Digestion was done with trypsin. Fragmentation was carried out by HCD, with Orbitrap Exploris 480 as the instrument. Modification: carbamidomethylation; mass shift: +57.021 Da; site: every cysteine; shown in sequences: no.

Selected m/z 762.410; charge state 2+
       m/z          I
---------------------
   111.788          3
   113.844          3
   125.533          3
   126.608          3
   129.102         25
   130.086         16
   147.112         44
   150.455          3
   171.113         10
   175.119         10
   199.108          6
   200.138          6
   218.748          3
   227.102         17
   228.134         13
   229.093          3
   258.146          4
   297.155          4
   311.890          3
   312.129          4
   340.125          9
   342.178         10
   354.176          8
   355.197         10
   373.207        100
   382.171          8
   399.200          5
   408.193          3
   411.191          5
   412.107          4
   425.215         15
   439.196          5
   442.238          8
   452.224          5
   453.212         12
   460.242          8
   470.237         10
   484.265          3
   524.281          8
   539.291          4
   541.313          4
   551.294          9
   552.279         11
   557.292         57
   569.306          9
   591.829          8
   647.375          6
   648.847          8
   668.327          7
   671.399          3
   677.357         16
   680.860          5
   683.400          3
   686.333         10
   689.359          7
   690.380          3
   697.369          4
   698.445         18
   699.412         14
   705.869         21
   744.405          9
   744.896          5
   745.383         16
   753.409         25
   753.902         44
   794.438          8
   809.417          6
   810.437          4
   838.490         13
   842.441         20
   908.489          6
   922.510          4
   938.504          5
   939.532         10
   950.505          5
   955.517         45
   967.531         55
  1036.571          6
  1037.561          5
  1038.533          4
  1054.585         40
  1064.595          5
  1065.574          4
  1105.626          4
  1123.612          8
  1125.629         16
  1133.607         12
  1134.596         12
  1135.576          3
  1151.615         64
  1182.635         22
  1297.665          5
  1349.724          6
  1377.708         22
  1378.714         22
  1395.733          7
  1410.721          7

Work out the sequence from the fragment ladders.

With m/z 762.410 and charge 2+, the precursor has a neutral mass of 1522.805 Da.

y series, reading in from the C-terminus, initial value water plus a proton (19.018):
y1 147.112: +128.094 = K
y3 373.207: +226.095 = possibly E + P (order not shown)
y4 460.242: +87.035 = S
y5 557.292: +97.050 = P
y6 686.333: +129.041 = E
y7 842.441: +156.108 = R
y8 955.517: +113.076 = L/I
y9 1054.585: +99.068 = V
y10 1125.629: +71.044 = A
y11 1182.635: +57.006 = G
y 1410.721: +228.086 = possibly M + P, or N + N (order not shown)
From the end of the y ladder to the whole peptide (MH+): 113.09 = L/I

b series read N-terminus first; origin at a proton (1.007):
b2 171.113: +170.106 = possibly A + V, or G + L/I (order not shown)
b3 228.134: +57.021 = G
b4 342.178: +114.044 = N
b5 399.200: +57.022 = G
b6 470.237: +71.037 = A
b7 569.306: +99.069 = V
b9 838.490: +269.184 = possibly L/I + R (order not shown)
b10 967.531: +129.041 = E
b11 1064.595: +97.064 = P
b12 1151.615: +87.020 = S
b14 1377.708: +226.093 = possibly E + P (order not shown)
End of the b ladder to MH+ - H2O: 128.09 = K

Across the two ladders, b 171.113 to the complement of y 1410.721: 57.01 = G

Combined: LGGNGAVLREPS{226.093}K. These steps give only the mass of each gap. Read L as L or I.

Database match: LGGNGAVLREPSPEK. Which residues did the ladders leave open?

226.093 Da is PE, whose residues add up to 226.095.
Its calculated mass is 1522.810 Da, and the precursor gives 1522.805.

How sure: almost certain
Identified fragments:
| m/z | ion |
|---|---|
| 129.102 | y1-18 |
| 130.086 | y1-17 |
| 147.112 | y1 |
| 171.113 | b2 |
| 199.108 | internal EP-28 |
| 200.138 | a3 |
| 227.102 | internal EP |
| 228.134 | b3 |
| 229.093 | internal GGN |
| 258.146 | y2-18 |
| 342.178 | b4 |
| 355.197 | y3-18 |
| 373.207 | y3 |
| 382.171 | b5-17 |
| 399.200 | b5 |
| 442.238 | a6 |
| 452.224 | b6-18 |
| 453.212 | b6-17 |
| 460.242 | y4 |
| 470.237 | b6 |
| 484.265 | b10^2 |
| 524.281 | b11-17^2 |
| 551.294 | b7-18 |
| 552.279 | b7-17 |
| 557.292 | y5 |
| 569.306 | b7 |
| 591.829 | y11^2 |
| 648.847 | y12^2 |
| 668.327 | y6-18 |
| 677.357 | y13^2 |
| 686.333 | y6 |
| 689.359 | b14^2 |
| 705.869 | y14^2 |
| 753.409 | precursor-18^2 |
| 753.902 | precursor-17^2 |
| 838.490 | b9 |
| 842.441 | y7 |
| 938.504 | y8-17 |
| 939.532 | a10 |
| 950.505 | b10-17 |
| 955.517 | y8 |
| 967.531 | b10 |
| 1036.571 | y9-18 |
| 1037.561 | y9-17 |
| 1054.585 | y9 |
| 1064.595 | b11 |
| 1123.612 | a12 |
| 1125.629 | y10 |
| 1133.607 | b12-18 |
| 1134.596 | b12-17 |
| 1151.615 | b12 |
| 1182.635 | y11 |
| 1377.708 | b14 |
| 1378.714 | b14 13C |
| 1410.721 | y14 |